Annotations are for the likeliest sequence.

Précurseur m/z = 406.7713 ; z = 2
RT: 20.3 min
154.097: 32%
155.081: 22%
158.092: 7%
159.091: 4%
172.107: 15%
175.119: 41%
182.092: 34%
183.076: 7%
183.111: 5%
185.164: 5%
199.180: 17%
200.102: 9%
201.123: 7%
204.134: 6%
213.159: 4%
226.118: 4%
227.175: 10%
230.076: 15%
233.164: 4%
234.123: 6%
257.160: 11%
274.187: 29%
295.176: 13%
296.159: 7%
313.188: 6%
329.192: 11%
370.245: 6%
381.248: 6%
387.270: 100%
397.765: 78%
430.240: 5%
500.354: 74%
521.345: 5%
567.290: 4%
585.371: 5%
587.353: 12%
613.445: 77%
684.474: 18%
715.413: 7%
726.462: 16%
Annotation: 175.119 = y1 +R, 274.187 = y2 +V, 387.270 = y3 +I, 500.354 = y4 +I, 684.474 = y6 +AL, 200.102 = b2 +QA, 313.188 = b3 +L, 158.092 = y1-NH3, 257.160 = y2-NH3, 370.245 = y3-NH3, 182.092 = b2-H2O, 183.076 = b2-NH3, 295.176 = b3-H2O, 296.159 = b3-NH3, 521.345 = b5-H2O, 172.107 = a2, 397.765 = p-H2O²⁺, 185.164 = int. IV-CO, 199.180 = int. LI-CO, 213.159 = int. IV, 227.175 = int. LI
Putative peptide: QALIIVR
Estimated probability: 0.99
Modified residues: none; Elemental formula: C37H69N11O9; Monoisotopic mass: 811.5280 Da; Explained intensity: 67%; Bonds covered: 6 of 6; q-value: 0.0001; Measured neutral mass: 811.528 Da

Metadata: The material is from Nicotiana benthamiana. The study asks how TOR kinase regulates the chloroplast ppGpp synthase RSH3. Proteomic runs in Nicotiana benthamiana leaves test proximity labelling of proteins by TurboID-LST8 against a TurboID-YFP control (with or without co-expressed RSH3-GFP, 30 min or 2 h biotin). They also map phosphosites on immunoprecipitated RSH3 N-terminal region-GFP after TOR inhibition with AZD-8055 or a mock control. Sample conditions: material: leaf; treatment: biotin labelling; extract: streptavidin enrichment of biotinylated proteins. The enzyme used for digestion was trypsin. Measured on Q Exactive (HCD).